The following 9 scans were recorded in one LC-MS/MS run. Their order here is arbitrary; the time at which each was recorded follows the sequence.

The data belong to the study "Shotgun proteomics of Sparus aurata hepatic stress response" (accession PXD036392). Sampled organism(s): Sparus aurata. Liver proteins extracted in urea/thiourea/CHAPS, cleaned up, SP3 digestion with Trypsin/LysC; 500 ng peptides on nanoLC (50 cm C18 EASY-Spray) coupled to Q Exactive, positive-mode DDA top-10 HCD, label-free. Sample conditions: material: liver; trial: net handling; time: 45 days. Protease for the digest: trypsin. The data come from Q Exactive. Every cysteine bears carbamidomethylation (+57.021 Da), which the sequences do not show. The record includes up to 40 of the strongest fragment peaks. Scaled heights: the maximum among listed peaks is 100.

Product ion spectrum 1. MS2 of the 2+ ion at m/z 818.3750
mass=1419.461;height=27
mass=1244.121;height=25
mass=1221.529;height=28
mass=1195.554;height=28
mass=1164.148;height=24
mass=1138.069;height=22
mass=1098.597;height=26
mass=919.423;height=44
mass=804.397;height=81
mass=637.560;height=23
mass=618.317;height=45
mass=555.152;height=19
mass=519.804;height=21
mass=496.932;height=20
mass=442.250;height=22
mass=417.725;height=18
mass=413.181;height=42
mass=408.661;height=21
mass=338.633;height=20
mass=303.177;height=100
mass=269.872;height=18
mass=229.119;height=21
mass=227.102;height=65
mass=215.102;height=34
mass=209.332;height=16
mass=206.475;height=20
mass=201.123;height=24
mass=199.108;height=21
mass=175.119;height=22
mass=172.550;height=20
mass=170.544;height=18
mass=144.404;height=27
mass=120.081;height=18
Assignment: VDISNGMDWSLDQR
How sure: confident, 99%
Fragment annotation: 175.119 y1, 215.102 b2, 303.177 y2, 618.317 y5, 804.397 y6, 919.423 y7, 1221.529 y10
Recorded at 104.5 min

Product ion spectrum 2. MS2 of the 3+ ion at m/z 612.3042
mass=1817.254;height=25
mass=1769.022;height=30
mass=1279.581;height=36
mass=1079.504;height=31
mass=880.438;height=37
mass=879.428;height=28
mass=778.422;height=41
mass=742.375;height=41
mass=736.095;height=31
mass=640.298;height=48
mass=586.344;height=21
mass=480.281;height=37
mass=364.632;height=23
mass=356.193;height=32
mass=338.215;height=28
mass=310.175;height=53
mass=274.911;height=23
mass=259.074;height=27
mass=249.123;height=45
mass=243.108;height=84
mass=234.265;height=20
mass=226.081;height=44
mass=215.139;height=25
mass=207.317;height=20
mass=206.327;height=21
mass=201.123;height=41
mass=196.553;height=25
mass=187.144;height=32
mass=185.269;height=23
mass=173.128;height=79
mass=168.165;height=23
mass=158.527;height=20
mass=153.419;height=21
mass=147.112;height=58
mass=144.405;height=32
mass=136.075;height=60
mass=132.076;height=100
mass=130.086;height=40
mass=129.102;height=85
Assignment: NQLTVAEAEHFDAVYK
How sure: confident, 99%
Fragment annotation: 129.102 y1-18, 130.086 y1-17, 136.075 Y immonium, 147.112 y1, 226.081 b2-17, 243.108 b2, 310.175 y2, 356.193 b3, 480.281 y4, 640.298 y11^2, 742.375 y6, 879.428 y7, 1079.504 y9, 1279.581 y11
Recorded at 79.2 min

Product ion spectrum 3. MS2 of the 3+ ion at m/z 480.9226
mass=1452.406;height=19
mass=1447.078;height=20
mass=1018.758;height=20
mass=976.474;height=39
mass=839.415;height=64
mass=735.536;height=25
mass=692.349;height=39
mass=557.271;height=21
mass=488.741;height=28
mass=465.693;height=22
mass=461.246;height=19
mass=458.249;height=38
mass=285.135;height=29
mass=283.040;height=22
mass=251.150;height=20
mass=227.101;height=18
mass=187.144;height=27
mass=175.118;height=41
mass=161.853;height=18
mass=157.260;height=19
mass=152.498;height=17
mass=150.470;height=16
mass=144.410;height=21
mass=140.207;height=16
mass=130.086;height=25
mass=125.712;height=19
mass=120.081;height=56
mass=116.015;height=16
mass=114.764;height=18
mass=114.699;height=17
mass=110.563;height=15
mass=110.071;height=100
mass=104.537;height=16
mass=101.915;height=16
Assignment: LTLHHFSFPWR
How sure: confident, 99%
Fragment annotation: 110.071 H immonium, 120.081 F immonium, 175.118 y1, 187.144 a2, 251.150 internal-LH, 285.135 internal-HF, 458.249 y3, 488.741 y7^2, 557.271 y8^2, 692.349 y5, 839.415 y6, 976.474 y7
Recorded at 100.5 min

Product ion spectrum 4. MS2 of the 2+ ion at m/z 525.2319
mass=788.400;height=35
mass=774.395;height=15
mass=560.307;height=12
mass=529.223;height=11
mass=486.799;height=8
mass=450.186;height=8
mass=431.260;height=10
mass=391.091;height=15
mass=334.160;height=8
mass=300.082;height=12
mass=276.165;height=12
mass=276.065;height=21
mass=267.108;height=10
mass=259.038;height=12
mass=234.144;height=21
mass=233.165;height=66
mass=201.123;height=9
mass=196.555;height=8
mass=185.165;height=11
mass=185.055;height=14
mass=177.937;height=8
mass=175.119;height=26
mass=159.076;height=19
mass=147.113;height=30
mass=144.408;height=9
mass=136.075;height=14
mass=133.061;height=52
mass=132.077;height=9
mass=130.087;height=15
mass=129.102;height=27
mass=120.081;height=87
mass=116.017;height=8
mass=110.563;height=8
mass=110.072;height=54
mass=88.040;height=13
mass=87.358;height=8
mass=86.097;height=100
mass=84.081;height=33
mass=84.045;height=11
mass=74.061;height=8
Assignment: DCDVENAVK
How sure: confident, 99%
Fragment annotation: 84.045 E-18 immonium, 84.081 K-17 immonium, 88.040 a1, 129.102 y1-18, 130.087 y1-17, 147.113 y1, 276.065 b2, 391.091 b3, 431.260 y4, 560.307 y5, 774.395 y7
Recorded at 27.1 min

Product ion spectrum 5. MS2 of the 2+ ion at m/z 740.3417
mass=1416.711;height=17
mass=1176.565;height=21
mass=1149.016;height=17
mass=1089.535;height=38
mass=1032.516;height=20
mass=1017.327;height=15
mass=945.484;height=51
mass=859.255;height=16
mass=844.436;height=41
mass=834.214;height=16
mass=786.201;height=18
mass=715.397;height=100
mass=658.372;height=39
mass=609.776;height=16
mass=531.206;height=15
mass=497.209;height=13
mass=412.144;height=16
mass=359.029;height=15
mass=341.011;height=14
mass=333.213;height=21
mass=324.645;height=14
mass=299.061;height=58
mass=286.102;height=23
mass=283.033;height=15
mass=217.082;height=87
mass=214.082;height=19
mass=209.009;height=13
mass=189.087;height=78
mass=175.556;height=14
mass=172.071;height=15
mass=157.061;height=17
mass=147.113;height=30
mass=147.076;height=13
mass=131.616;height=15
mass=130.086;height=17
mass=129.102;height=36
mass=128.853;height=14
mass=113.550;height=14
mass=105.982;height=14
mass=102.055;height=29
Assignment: SESSGSTEGPVESVK
How sure: confident, 99%
Fragment annotation: 102.055 E immonium, 129.102 y1-18, 130.086 y1-17, 147.113 y1, 189.087 a2, 217.082 b2, 286.102 b3-18, 333.213 y3, 658.372 y6, 715.397 y7, 844.436 y8, 945.484 y9, 1032.516 y10, 1089.535 y11, 1176.565 y12
Recorded at 23.8 min

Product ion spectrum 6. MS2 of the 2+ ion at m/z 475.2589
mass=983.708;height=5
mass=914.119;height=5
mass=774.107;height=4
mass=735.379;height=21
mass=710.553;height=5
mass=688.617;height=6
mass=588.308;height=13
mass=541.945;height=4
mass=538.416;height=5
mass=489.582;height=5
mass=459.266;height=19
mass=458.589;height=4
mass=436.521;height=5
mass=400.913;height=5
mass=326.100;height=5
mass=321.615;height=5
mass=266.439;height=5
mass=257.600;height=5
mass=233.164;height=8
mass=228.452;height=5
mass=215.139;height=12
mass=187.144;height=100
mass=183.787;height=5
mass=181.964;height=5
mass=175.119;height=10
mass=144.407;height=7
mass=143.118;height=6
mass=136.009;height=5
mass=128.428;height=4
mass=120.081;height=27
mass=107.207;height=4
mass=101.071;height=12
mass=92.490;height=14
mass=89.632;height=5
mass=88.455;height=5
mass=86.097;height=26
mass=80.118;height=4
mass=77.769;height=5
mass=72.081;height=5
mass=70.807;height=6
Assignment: TLFENAVR
How sure: confident, 98%
Fragment annotation: 72.081 V immonium, 86.097 L/I immonium, 120.081 F immonium, 175.119 y1, 187.144 a2, 215.139 b2, 459.266 y4, 588.308 y5, 735.379 y6
Recorded at 53.7 min

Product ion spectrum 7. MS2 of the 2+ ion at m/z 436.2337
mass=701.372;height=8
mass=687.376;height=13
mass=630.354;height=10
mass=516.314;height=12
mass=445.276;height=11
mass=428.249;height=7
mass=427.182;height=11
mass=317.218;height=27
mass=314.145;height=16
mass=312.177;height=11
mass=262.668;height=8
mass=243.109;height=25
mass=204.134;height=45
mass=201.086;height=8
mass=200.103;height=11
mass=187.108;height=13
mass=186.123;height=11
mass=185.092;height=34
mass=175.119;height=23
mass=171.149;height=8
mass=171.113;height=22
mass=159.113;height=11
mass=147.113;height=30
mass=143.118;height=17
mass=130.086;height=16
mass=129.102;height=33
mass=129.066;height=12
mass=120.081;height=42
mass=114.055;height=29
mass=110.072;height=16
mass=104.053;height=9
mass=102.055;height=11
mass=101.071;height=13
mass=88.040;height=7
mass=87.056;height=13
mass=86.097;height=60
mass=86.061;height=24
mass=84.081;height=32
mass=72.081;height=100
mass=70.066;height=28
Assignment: (+42.01)-AAGNAQIGK
How sure: confident, 99%
Fragment annotation: 84.081 K-17 immonium, 86.061 a1, 86.097 L/I immonium, 87.056 N immonium, 101.071 Q immonium, 114.055 b1, 129.102 y1-18, 130.086 y1-17, 147.113 y1, 185.092 b2, 186.123 y2-18, 187.108 y2-17, 204.134 y2, 243.109 internal-AGN, 314.145 internal-NAQ, 317.218 y3, 428.249 y4-17, 445.276 y4, 516.314 y5, 630.354 y6, 687.376 y7
Recorded at 27.2 min

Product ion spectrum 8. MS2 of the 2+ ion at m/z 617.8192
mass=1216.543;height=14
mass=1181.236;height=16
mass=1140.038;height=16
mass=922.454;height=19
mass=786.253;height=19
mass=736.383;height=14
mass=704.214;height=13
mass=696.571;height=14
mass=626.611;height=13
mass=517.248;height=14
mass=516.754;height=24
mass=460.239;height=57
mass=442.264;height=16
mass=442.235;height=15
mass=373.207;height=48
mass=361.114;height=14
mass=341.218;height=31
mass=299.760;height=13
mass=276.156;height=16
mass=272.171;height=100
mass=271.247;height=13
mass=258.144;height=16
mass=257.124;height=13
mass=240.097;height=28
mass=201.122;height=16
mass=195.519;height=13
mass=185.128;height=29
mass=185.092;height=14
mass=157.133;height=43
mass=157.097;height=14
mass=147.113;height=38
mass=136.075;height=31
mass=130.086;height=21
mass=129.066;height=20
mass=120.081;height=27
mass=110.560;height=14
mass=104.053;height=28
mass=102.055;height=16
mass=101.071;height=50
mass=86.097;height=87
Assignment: LAQGEYISPEK
How sure: confident, 99%
Fragment annotation: 86.097 L/I immonium, 101.071 Q immonium, 102.055 E immonium, 130.086 y1-17, 136.075 Y immonium, 147.113 y1, 157.097 internal-SP-28, 157.133 a2, 185.092 internal-SP, 185.128 b2, 201.122 internal-IS, 257.124 internal-AQG, 258.144 y2-18, 276.156 y2, 373.207 y3, 460.239 y4, 516.754 y9-18^2, 517.248 y9-17^2, 736.383 y6, 922.454 y8
Recorded at 36.7 min

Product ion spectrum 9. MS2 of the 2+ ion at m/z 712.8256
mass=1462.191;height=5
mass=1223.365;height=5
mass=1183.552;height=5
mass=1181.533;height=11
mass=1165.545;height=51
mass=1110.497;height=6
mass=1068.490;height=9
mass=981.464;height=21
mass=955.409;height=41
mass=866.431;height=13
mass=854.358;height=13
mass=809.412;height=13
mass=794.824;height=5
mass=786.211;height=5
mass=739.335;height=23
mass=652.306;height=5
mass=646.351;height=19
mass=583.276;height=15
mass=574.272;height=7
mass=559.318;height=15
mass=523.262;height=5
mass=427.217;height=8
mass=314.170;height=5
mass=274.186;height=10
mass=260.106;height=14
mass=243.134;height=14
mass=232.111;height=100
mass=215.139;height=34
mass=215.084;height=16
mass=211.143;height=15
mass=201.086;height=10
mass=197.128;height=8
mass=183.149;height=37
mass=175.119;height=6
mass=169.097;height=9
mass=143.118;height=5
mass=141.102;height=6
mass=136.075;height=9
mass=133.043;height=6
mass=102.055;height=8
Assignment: CVPLTDSESNFR
How sure: confident, 99%
Fragment annotation: 102.055 E immonium, 133.043 a1, 175.119 y1, 183.149 internal-PL-28, 197.128 internal-VP, 211.143 internal-PL, 215.139 internal-LT, 232.111 a2, 260.106 b2, 427.217 internal-PLTD, 523.262 y4, 574.272 y10-18^2, 583.276 y10^2, 652.306 y5, 739.335 y6, 854.358 y7, 955.409 y8, 1068.490 y9, 1165.545 y10
Recorded at 55.9 min